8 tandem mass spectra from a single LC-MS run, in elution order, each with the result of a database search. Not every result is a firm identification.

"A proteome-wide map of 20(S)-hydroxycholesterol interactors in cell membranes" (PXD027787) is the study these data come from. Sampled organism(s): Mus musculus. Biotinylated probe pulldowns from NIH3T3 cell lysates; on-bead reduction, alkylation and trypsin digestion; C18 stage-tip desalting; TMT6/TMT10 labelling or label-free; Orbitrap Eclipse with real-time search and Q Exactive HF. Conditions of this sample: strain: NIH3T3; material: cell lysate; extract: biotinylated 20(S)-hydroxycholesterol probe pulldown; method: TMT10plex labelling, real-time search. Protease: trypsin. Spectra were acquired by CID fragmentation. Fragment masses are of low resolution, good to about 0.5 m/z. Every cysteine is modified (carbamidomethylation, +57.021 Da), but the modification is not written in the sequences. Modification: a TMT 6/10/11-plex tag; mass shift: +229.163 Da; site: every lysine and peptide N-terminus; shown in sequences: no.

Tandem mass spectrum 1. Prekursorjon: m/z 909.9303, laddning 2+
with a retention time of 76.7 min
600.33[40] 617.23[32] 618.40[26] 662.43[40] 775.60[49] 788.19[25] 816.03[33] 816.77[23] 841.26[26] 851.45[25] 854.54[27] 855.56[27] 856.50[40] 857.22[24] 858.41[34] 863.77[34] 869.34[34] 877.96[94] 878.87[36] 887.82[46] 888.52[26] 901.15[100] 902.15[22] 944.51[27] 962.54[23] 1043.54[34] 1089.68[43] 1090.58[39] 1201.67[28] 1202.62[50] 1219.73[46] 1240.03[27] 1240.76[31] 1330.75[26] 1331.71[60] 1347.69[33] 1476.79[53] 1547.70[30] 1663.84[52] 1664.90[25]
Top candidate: EEEGTWQ(+0.98)EQEAPR
Match probability: 80%
Runners-up: EEEGTWQEQEAPR with an M+1 precursor 5%
A deamidated peptide is hard to tell from a heavier isotope of the unmodified one.
Taxon: Mus musculus | Neutral mass: 1817.846 Da
Fragment assignments (top candidate): 600.33 y5, 617.23 b3, 775.60 b5, 858.41 y7, 901.15 parent-H2O++, 1201.67 b8-H2O, 1202.62 y10, 1219.73 b8, 1330.75 b9-NH3, 1331.71 y11, 1347.69 b9, 1476.79 b10, 1547.70 b11

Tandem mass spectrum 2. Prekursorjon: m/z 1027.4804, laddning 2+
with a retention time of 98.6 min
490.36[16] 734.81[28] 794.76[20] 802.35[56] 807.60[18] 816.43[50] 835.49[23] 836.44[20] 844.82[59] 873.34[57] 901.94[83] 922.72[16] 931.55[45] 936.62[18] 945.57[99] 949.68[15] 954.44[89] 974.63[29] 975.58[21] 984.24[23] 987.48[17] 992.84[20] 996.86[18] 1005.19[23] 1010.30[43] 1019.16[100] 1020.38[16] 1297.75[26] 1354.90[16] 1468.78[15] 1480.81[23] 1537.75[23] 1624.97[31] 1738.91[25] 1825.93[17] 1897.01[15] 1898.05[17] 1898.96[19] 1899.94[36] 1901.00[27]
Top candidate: no reliable match
Neutral mass: 2052.946 Da

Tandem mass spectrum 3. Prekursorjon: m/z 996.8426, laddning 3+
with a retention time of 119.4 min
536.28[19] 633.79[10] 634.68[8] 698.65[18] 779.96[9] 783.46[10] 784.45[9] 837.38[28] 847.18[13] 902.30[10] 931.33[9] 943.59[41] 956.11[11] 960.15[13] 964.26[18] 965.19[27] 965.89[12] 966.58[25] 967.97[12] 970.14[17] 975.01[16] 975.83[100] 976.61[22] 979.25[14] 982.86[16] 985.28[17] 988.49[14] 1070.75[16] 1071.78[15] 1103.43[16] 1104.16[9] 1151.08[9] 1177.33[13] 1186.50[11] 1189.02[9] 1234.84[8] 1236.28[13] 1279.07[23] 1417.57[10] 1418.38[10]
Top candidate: KQLIEPVQ(+0.98)YDEQGM(+15.99)AFSTSEGR
Match probability: 15%
Runners-up: KQ(+0.98)LIEPVQYDEQGM(+15.99)AFSTSEGR 10%
The fragments leave the site open.
Neutral mass: 2987.506 Da
Fragment assignments (top candidate): 698.65 b8++, 779.96 b9++, 783.46 y7, 837.38 y8-NH3 or b10++, 960.15 y17++, 965.89 b12++, 1070.75 b5, 1177.33 b16++, 1186.50 y11

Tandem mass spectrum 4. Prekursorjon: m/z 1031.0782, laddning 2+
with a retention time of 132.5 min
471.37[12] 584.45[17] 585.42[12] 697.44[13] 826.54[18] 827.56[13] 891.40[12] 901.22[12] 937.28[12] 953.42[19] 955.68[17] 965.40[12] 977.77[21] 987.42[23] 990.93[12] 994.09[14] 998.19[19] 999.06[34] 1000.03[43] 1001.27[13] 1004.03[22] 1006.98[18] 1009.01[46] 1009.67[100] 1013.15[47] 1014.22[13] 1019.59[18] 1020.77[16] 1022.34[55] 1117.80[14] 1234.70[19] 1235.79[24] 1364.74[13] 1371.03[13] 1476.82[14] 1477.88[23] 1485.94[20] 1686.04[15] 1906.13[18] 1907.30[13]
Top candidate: QLLLESQ(+0.98)SQLDEAK
Match probability: 65%
Runners-up: QLLLESQSQ(+0.98)LDEAK 25%
The fragments leave the site open.
Taxon: Mus musculus | Neutral mass: 2060.142 Da
Fragment assignments (top candidate): 471.37 b2, 584.45 b3, 697.44 b4, 826.54 b5, 1019.59 y7, 1022.34 parent-H2O++, 1235.79 y9, 1364.74 y10, 1371.03 b10, 1477.88 y11, 1485.94 b11, 1686.04 b13

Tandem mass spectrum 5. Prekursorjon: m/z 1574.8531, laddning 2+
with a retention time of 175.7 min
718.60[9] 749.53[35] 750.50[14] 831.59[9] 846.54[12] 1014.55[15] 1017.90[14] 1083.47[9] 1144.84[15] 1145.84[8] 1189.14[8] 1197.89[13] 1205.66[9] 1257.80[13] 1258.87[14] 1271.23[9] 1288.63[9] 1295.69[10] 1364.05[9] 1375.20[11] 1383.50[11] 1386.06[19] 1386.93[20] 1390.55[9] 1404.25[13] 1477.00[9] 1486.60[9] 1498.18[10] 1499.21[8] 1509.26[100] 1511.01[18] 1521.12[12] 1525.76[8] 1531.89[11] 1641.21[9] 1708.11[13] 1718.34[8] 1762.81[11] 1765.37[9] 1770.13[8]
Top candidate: IYIVQGLQLQPQDNNGLCDPYIK with an M+1 precursor
Match probability: 90%
Matched intensity: 30% | Backbone bonds with an ion: 6 of 22 | Taxon: Mus musculus | Neutral mass: 3147.692 Da (M+1 peak)
Fragment assignments: 718.60 b4, 749.53 y4, 750.50 y4 iso1, 846.54 b5, 1144.84 b8, 1145.84 b8 iso1, 1257.80 b9, 1386.06 b10, 1386.93 b10 iso1, 1708.11 b13-H2O, 1762.81 y13

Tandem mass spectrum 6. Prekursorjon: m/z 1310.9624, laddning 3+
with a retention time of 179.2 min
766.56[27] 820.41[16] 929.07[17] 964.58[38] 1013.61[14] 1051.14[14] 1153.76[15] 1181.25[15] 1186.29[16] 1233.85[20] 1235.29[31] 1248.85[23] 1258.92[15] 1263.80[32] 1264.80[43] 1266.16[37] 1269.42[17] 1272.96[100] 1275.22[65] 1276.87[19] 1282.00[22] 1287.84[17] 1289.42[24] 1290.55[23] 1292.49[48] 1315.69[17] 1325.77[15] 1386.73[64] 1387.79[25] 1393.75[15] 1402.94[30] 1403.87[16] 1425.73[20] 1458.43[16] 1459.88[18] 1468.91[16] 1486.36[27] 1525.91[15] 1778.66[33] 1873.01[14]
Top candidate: SSWVMTCAYAPSGNYVACGGLDNICSIYNLK with an M+1 precursor
Match probability: 40%
Runners-up: SSWVMTCAYAPSGN(+0.98)YVACGGLDNICSIYNLK 10%; SSWVMTCAYAPSGNYVACGGLDN(+0.98)ICSIYNLK 5%
Neutral mass: 3929.865 Da (M+1 peak)
Fragment assignments (top candidate): 766.56 y4, 820.41 b5, 1013.61 y16++, 1263.80 y21-H2O++, 1272.96 y21++, 1289.42 b22++, 1315.69 b9, 1386.73 b10, 1387.79 b10 iso1, 1393.75 b24-H2O++, 1402.94 b24++, 1468.91 y10

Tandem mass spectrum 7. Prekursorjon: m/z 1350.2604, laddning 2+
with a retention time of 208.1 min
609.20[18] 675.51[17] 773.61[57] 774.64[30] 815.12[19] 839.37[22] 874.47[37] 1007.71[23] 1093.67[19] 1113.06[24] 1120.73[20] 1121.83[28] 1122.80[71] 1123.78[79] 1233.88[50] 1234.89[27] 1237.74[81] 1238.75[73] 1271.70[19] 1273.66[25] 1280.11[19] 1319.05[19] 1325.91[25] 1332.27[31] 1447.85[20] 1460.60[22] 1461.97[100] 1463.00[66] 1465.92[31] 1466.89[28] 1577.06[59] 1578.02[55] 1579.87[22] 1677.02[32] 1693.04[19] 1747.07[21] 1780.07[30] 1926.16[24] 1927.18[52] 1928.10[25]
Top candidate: AKDFSLILDDVAITELSFSR with an M+1 precursor
Match probability: 90%
Matched intensity: 59% | Backbone bonds with an ion: 7 of 19 | Taxon: Mus musculus | Neutral mass: 2698.506 Da (M+1 peak)
Fragment assignments: 773.61 b3, 774.64 b3 iso1, 1007.71 b5, 1120.73 b6, 1122.80 y10, 1233.88 b7, 1234.89 b7 iso1, 1237.74 y11, 1238.75 y11 iso1, 1319.05 a8, 1447.85 y13-H2O, 1461.97 b9, 1463.00 b9 iso1, 1465.92 y13, 1466.89 y13 iso1, 1577.06 b10, 1578.02 b10 iso1, 1747.07 b12, 1926.16 y17

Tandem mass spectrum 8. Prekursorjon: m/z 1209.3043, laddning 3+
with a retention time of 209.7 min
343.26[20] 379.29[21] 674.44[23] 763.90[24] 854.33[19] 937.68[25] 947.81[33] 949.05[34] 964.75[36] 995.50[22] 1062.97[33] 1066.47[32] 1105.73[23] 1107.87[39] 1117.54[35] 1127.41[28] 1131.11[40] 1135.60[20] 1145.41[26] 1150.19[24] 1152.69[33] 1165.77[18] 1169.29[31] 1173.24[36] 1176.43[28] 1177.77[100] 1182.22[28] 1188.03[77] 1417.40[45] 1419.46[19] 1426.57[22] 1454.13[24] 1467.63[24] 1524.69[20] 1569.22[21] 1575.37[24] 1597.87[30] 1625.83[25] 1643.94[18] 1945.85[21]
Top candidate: LADLM(+15.99)EENQEELATIEALDSGAVYTLALK with an M+1 precursor
Match probability: 25%
Runners-up: LADLM(+15.99)EEN(+0.98)QEELATIEALDSGAVYTLALK 25%; LADLM(+15.99)EENQ(+0.98)EELATIEALDSGAVYTLALK 5%
A deamidated peptide is hard to tell from a heavier isotope of the unmodified one.
Neutral mass: 3624.891 Da (M+1 peak)
Fragment assignments (top candidate): 343.26 b1, 937.68 y6, 947.81 y16++, 964.75 b15-H2O++, 1107.87 y8, 1188.03 b19++, 1417.40 b24-H2O++, 1426.57 b24++, 1467.63 b25-H2O++, 1524.69 b26-H2O++ or b26-NH3++, 1569.22 b27++, 1945.85 b15